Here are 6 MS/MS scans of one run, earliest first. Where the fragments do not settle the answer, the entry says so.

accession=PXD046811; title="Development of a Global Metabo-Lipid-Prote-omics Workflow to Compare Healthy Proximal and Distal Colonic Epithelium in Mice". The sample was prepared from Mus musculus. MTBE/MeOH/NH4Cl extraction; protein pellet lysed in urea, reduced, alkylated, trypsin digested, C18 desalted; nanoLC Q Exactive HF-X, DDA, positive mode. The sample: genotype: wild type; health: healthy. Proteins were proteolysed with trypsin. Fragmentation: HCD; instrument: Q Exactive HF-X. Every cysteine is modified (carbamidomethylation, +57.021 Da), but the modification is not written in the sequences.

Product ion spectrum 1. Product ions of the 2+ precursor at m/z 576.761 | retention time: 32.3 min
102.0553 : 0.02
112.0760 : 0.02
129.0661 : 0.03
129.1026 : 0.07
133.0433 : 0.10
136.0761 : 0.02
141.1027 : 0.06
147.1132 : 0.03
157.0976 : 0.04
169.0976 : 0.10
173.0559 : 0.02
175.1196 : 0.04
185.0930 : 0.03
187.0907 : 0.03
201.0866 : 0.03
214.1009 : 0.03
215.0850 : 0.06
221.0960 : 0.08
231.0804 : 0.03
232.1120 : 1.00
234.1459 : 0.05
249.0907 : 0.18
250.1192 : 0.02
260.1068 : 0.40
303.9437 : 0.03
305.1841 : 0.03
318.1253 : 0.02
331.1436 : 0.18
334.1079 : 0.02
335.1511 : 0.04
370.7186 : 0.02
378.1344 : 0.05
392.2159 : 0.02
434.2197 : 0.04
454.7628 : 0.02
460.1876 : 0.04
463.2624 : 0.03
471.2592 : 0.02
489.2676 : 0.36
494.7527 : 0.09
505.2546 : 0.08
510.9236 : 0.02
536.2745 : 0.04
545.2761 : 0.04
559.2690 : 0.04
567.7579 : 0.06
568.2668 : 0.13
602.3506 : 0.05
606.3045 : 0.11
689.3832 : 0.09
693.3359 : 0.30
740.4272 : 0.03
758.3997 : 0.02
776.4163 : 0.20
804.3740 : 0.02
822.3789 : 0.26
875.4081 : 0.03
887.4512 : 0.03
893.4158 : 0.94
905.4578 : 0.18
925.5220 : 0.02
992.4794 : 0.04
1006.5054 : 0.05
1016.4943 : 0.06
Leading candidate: CVAESTAVCR
Certainty: 99%
Source protein: Mucin-2 (Fcgbp, E9Q9C6)
Assigned peaks: {"102.0553": "imm E", "133.0433": "a(1)", "175.1196": "y(1)", "201.0866": "AE internal", "232.1120": "a(2)", "260.1068": "b(2)", "318.1253": "y(2)-NH3", "331.1436": "b(3)", "335.1511": "y(2)", "434.2197": "y(3)", "460.1876": "b(4)", "505.2546": "y(4)", "567.7579": "parent-H2O++", "606.3045": "y(5)", "693.3359": "y(6)", "804.3740": "y(7)-H2O", "822.3789": "y(7)", "875.4081": "y(8)-H2O", "893.4158": "y(8)", "992.4794": "y(9)"}
Further peaks fit a co-eluting peptide: M(ox)TESSLPSASK, charge 2, m/z 577.27; its peaks: y(1) 147.1132, y(2) 234.1459, b(2) 249.0907, y(3) 305.1841, b(3) 378.1344, y(4) 392.2159, y(5) 489.2676, y(6) 602.3506, y(7) 689.3832, y(8) 776.4163, y(9) 905.4578, y(10) 1006.5054

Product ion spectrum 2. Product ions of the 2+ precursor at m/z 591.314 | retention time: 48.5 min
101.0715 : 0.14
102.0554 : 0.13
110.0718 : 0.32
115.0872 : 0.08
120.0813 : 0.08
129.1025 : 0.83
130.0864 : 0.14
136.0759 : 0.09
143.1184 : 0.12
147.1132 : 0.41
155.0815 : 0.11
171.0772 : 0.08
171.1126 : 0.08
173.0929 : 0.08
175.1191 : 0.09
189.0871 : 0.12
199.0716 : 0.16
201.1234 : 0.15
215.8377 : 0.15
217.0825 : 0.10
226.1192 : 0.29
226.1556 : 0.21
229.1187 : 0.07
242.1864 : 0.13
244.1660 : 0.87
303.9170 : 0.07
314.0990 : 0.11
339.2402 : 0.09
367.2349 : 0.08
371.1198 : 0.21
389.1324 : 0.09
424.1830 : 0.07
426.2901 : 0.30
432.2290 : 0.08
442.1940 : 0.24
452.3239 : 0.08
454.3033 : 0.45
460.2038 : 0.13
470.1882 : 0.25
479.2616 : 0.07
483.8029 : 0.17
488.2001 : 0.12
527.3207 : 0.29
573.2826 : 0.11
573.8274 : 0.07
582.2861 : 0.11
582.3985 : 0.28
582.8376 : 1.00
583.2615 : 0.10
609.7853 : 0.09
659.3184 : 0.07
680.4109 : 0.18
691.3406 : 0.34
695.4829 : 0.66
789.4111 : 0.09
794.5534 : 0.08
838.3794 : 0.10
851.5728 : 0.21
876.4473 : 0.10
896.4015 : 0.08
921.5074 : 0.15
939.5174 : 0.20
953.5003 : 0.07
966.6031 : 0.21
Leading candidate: EVADSPPPLTR
Certainty: 55%
Close rivals: ASEAEHRRPK at M+1 [10%]; other [35%]
The fragments do not clearly separate these candidates.
Assigned peaks (first sequence): {"102.0554": "a(1)", "175.1191": "y(1)", "201.1234": "a(2)", "229.1187": "b(2)", "680.4109": "y(6)", "953.5003": "y(9)"}
Further peaks fit a co-eluting peptide: ESDGVLKPLPK, charge 2, m/z 591.84; its peaks: y(1) 147.1132, b(2) 217.0825, y(2) 244.1660, b(4) 389.1324, y(4) 454.3033, b(5) 488.2001, y(5) 582.3985, y(6) 695.4829, y(7) 794.5534, y(8) 851.5728, b(9) 939.5174, y(9) 966.6031

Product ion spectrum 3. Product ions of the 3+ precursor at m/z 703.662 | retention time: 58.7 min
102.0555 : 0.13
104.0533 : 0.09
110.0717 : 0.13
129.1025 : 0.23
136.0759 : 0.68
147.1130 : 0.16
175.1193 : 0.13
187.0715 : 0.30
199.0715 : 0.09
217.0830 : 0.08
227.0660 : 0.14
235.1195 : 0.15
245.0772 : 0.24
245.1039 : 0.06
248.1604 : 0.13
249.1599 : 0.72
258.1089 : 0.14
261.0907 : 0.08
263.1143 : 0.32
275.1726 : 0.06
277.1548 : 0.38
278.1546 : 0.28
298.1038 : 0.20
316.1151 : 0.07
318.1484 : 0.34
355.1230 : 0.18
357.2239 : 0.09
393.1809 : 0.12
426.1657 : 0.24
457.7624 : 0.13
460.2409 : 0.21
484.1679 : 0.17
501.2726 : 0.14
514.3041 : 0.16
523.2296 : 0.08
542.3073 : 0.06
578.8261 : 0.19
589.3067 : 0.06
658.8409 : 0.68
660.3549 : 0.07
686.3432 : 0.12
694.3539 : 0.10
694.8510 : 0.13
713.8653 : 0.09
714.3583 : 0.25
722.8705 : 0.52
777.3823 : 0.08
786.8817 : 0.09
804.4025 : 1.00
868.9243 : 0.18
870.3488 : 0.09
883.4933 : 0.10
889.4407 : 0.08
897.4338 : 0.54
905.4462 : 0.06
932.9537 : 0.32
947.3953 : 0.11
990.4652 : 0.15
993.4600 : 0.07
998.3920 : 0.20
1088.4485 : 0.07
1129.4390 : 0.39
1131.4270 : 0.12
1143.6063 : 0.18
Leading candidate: EDAGEYQCEISNPVSVRR
Certainty: 99%
Source protein: Cell adhesion molecule CEACAM1 (Ceacam1, P31809)
Assigned peaks: {"102.0555": "a(1)", "136.0759": "imm Y", "175.1193": "y(1)", "187.0715": "DA internal", "217.0830": "a(2)", "227.0660": "b(2)-H2O", "245.0772": "b(2)", "258.1089": "AGE internal", "298.1038": "b(3)-H2O", "316.1151": "b(3)", "355.1230": "b(4)-H2O", "357.2239": "y(6)++", "457.7624": "y(8)++", "484.1679": "b(5)-H2O", "514.3041": "y(9)++", "578.8261": "y(10)++", "658.8409": "y(11)++", "713.8653": "y(12)-H2O++", "714.3583": "y(12)-NH3++", "722.8705": "y(12)++", "804.4025": "y(13)++", "868.9243": "y(14)++", "897.4338": "y(15)++", "932.9537": "y(16)++", "990.4652": "y(17)++"}

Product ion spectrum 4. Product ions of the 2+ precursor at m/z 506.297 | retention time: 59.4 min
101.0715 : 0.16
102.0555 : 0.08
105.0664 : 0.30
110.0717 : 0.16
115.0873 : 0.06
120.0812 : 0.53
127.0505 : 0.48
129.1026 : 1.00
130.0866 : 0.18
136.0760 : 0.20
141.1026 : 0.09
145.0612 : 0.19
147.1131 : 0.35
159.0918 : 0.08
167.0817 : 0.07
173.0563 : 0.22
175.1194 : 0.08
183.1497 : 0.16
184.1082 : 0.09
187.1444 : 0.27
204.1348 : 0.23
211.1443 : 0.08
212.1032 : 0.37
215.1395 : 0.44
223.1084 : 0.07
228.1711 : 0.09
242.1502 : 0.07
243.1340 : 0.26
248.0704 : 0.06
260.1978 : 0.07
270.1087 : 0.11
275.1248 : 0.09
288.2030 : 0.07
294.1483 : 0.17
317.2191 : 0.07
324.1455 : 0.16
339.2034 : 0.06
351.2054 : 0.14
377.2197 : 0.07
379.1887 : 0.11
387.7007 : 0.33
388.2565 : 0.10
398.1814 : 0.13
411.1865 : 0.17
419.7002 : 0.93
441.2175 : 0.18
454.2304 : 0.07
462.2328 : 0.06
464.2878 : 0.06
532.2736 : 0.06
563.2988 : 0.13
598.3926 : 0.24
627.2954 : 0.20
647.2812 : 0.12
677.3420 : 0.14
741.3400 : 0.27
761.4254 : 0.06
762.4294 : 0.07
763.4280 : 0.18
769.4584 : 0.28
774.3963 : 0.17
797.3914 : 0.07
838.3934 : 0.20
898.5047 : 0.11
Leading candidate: LEGNPIALGK
Certainty: 99%
Source protein: Mimecan (Ogn, Q62000)
Assigned peaks: {"102.0555": "imm E", "129.1026": "y(1)-H2O", "130.0866": "y(1)-NH3", "147.1131": "y(1)", "204.1348": "y(2)", "215.1395": "a(2)", "243.1340": "b(2)", "317.2191": "y(3)", "388.2565": "y(4)", "598.3926": "y(6)", "769.4584": "y(8)", "898.5047": "y(9)"}
Further peaks fit a co-eluting peptide: GDPNWFM(ox)K, charge 2, m/z 505.73; its peaks: b(2) 173.0563, b(3) 270.1087, y(2) 294.1483, y(3) 441.2175, y(4) 627.2954, y(5) 741.3400, y(6) 838.3934

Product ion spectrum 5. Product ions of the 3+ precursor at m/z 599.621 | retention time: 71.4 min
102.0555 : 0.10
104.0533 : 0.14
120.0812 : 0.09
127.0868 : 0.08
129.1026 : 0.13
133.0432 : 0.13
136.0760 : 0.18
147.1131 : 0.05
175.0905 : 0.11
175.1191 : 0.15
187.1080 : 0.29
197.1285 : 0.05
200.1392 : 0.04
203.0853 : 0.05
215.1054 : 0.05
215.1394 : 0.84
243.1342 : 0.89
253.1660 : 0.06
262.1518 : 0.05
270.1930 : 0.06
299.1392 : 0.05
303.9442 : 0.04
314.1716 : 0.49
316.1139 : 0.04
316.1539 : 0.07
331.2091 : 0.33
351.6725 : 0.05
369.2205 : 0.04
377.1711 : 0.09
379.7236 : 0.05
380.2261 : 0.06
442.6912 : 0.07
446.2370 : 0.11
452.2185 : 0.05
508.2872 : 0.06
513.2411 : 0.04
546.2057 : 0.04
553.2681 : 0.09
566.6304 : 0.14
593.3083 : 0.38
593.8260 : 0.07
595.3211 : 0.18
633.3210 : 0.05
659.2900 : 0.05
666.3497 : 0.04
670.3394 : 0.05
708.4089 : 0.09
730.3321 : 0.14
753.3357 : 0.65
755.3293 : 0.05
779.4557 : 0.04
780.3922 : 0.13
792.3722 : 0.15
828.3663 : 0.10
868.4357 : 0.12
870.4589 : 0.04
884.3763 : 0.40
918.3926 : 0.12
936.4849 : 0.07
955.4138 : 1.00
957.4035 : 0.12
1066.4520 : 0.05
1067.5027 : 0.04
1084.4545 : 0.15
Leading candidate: CDRNLAMGVNLTSMSK
Certainty: 90%
Source protein: Proliferating cell nuclear antigen (Pcna, P17918)
Assigned peaks: {"104.0533": "imm M", "129.1026": "y(1)-H2O", "133.0432": "a(1)", "147.1131": "y(1)", "452.2185": "y(4)", "546.2057": "b(4)", "553.2681": "y(5)", "659.2900": "b(5)", "666.3497": "y(6)", "730.3321": "b(6)", "780.3922": "y(7)", "918.3926": "b(8)", "936.4849": "y(9)"}
Further peaks fit a co-eluting peptide: LEAMCFDGVR, charge 2, m/z 599.27; its peaks: y(1) 175.1191, b(2) 243.1342, b(3) 314.1716, y(3) 331.2091, y(4) 446.2370, y(5) 593.3083, y(6) 753.3357, y(7) 884.3763, y(8) 955.4138, y(9) 1084.4545

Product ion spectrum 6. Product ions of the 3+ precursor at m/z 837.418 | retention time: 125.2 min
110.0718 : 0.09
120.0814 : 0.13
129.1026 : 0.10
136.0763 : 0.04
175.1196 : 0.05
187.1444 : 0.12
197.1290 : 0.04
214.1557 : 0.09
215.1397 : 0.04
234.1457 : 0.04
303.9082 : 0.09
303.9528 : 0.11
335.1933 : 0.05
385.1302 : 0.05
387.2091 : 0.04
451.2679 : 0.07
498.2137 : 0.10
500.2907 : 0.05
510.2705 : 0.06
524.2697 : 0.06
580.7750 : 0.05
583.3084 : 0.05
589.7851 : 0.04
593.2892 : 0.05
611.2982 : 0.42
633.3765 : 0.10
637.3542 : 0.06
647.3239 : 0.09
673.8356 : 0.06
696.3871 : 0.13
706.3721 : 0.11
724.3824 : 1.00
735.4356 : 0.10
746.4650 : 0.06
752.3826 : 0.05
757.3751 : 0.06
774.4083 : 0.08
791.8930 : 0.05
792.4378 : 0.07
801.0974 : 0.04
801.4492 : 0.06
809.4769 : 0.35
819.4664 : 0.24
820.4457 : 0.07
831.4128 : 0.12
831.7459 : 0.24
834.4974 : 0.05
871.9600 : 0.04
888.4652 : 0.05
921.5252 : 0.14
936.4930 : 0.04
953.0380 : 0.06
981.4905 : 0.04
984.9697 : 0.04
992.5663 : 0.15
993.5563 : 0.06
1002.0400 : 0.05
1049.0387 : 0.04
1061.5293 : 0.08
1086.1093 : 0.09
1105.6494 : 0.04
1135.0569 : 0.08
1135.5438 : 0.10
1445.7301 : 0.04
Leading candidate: QLFCWLDKWVDLTMDDIRR
Certainty: 90%
Source protein: Phosphatidylinositol transfer protein alpha isoform (Pitpna, P53810)
Assigned peaks: {"120.0814": "imm F", "175.1196": "y(1)", "214.1557": "a(2)", "510.2705": "y(8)++", "774.4083": "y(12)++", "831.4128": "parent-H2O+++", "831.7459": "parent-NH3+++", "888.4652": "y(14)++", "981.4905": "y(15)++", "1061.5293": "y(16)++", "1135.0569": "y(17)++"}